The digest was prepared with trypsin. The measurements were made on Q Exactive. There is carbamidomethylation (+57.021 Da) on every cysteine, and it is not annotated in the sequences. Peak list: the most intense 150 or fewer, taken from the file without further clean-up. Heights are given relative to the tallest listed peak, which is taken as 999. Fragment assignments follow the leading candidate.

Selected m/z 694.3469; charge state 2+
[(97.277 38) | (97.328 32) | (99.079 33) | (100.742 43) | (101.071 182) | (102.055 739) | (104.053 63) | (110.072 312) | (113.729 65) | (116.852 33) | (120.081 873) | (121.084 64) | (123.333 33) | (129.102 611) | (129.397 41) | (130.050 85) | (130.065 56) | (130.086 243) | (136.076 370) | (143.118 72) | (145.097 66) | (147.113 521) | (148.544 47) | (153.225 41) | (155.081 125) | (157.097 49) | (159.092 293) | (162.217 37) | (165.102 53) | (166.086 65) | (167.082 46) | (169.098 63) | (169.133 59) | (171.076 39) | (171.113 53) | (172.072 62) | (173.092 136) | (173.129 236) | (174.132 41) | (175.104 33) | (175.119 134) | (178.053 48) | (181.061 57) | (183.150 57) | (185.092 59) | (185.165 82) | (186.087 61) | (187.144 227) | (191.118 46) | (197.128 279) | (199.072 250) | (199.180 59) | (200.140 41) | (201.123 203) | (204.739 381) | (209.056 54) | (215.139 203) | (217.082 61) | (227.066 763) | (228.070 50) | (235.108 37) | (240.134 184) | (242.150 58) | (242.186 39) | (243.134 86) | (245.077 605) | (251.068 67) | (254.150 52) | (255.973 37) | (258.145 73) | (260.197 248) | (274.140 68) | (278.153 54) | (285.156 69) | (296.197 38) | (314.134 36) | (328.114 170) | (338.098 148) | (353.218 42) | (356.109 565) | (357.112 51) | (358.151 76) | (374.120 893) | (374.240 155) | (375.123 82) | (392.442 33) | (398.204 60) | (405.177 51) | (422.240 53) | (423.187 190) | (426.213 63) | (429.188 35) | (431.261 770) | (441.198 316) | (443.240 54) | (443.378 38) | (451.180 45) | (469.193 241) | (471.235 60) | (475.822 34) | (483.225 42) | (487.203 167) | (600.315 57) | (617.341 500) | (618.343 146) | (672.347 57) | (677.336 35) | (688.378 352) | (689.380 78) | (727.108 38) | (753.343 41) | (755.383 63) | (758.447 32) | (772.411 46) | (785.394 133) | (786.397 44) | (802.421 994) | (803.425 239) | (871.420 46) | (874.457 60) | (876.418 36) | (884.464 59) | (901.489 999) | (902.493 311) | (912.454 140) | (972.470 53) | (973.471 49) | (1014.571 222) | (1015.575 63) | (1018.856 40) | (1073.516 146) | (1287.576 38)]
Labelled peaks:
102.055,a1
129.102,y1-H2O
130.086,y1-NH3
147.113,y1
159.092,W immonium
172.072,internal GN
186.087,internal NA
215.139,internal EI-CO
217.082,a2
227.066,b2-H2O
228.070,b2-H2O iso1
242.186,y2-H2O
243.134,internal EI
245.077,b2
260.197,y2
285.156,internal VNA
356.109,b3-H2O
357.112,b3-H2O iso1
358.151,internal WGN
374.120,b3
374.240,y3
375.123,b3 iso1
429.188,internal NAWG
431.261,y4
469.193,b4-H2O
471.235,internal VNAW
487.203,b4
600.315,y5-NH3
617.341,y5
618.343,y5 iso1
688.378,y6
689.380,y6 iso1
753.343,b7-H2O
785.394,y7-NH3
786.397,y7-NH3 iso1
802.421,y7
803.425,y7 iso1
884.464,y8-NH3
901.489,y8
902.493,y8 iso1
1014.571,y9
1015.575,y9 iso1
Assignment: EDEIVNAWGNLK (prob. 0.99)
Modifications: none
Chemical formula: C61H94N16O21
Precursor error: +0.9 ppm